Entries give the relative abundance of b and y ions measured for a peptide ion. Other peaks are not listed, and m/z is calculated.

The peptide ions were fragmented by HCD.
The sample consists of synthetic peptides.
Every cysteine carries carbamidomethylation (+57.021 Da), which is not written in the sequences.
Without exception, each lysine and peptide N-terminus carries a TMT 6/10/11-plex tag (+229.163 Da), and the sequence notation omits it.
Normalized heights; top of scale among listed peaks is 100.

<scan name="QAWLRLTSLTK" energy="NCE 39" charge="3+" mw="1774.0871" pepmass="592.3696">
<mz>295.71 358.23 376.28 429.27 442.77 477.32 499.31 524.34 549.83 580.88 590.41 615.35 649.89 673.92 677.44 700.42 709.44 728.43 778.49 884.53 891.57 1417.87</mz>
<abundance>2 60 64 60 70 100 6 10 8 12 48 78 10 16 64 18 76 28 44 2 28 2</abundance>
<ann>"y3++" "b1+" "y1+" "b2+" "b5++" "y2+" "b6++" "y7++" "b7++" "y8++" "y3+" "b3+" "b9++" "y9++" "y4+" "b10++" "y10++" "b4+" "y5+" "b5+" "y6+" "y10+"</ann>
</scan>

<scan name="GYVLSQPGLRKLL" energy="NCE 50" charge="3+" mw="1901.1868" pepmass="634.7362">
<mz>287.19 450.26 513.36 549.32 602.44 662.41 677.44 749.44 758.54 877.50 1025.70 1240.79 1353.88</mz>
<abundance>45 100 2 89 10 31 2 13 2 6 6 5 3</abundance>
<ann>"b1+" "b2+" "y7++" "b3+" "y3+" "b4+" "y10++" "b5+" "y4+" "b6+" "y7+" "y9+" "y10+"</ann>
</scan>

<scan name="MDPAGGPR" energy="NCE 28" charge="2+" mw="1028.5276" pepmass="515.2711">
<mz>175.12 361.21 476.24 554.30 644.33 669.33 701.35 758.37</mz>
<abundance>2 3 100 100 4 2 3 6</abundance>
<ann>"y1+" "b1+" "b2+" "y6+" "b4+" "y7+" "b5+" "b6+"</ann>
</scan>

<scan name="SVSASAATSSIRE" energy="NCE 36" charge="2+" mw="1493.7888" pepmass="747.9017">
<mz>148.06 304.16 317.20 416.27 417.25 503.30 574.34 591.31 661.37 674.38 692.36 732.41 763.39 803.45 834.43 904.49 921.46 991.53 992.50 1078.56 1079.53 1178.60 1191.64</mz>
<abundance>1 15 100 64 7 42 32 10 39 45 11 40 13 41 13 24 24 11 24 11 50 22 4</abundance>
<ann>"y1+" "y2+" "b1+" "b2+" "y3+" "b3+" "b4+" "y5+" "b5+" "b12++" "y6+" "b6+" "y7+" "b7+" "y8+" "b8+" "y9+" "b9+" "y10+" "b10+" "y11+" "y12+" "b11+"</ann>
</scan>

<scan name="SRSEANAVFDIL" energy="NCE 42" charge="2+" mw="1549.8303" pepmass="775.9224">
<mz>132.10 245.19 317.20 437.73 473.25 522.79 560.34 596.32 653.83 689.38 760.42 874.46 945.50 1044.56 1078.54 1191.63 1306.66</mz>
<abundance>4 10 3 89 100 53 1 11 84 7 4 20 31 11 2 2 16</abundance>
<ann>"y1+" "y2+" "b1+" "b6++" "b7++" "b8++" "b3+" "b9++" "b10++" "b4+" "b5+" "b6+" "b7+" "b8+" "y10+" "b9+" "b10+"</ann>
</scan>

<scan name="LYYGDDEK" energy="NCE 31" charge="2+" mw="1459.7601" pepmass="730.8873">
<mz>343.25 376.28 505.32 506.32 620.35 669.38 726.40 735.37 792.39 841.43 955.46 956.46 1085.50 1118.52</mz>
<abundance>87 35 100 61 61 30 9 13 52 57 57 78 17 87</abundance>
<ann>"b1+" "y1+" "y2+" "b2+" "y3+" "b3+" "b4+" "y4+" "y5+" "b5+" "y6+" "b6+" "b7+" "y7+"</ann>
</scan>

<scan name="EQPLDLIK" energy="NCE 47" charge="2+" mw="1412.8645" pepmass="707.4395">
<mz>359.21 376.28 487.27 489.36 584.32 602.44 697.41 717.47 812.44 830.55 925.52 927.61 1038.60</mz>
<abundance>100 49 49 18 7 20 4 6 32 3 4 5 2</abundance>
<ann>"b1+" "y1+" "b2+" "y2+" "b3+" "y3+" "b4+" "y4+" "b5+" "y5+" "b6+" "y6+" "b7+"</ann>
</scan>

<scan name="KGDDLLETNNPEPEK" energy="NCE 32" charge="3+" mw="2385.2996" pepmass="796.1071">
<mz>301.69 376.28 380.24 414.74 437.76 471.76 494.30 505.32 550.84 587.43 602.37 615.36 665.88 722.91 731.41 759.48 779.93 828.47 874.50 892.98 942.51 987.59 1056.55 1100.67 1157.60 1229.71 1286.64 1330.76 1444.80 1558.85</mz>
<abundance>15 15 13 8 34 2 14 4 20 2 100 33 19 34 11 4 49 59 8 10 6 5 4 6 3 8 2 2 5 6</abundance>
<ann>"y3++" "y1+" "b3++" "y5++" "b4++" "y6++" "b5++" "y2+" "b6++" "b1+" "y3+" "b7++" "b8++" "b9++" "y4+" "b3+" "b10++" "y5+" "b4+" "b12++" "y6+" "b5+" "y7+" "b6+" "y8+" "b7+" "y9+" "b8+" "b9+" "b10+"</ann>
</scan>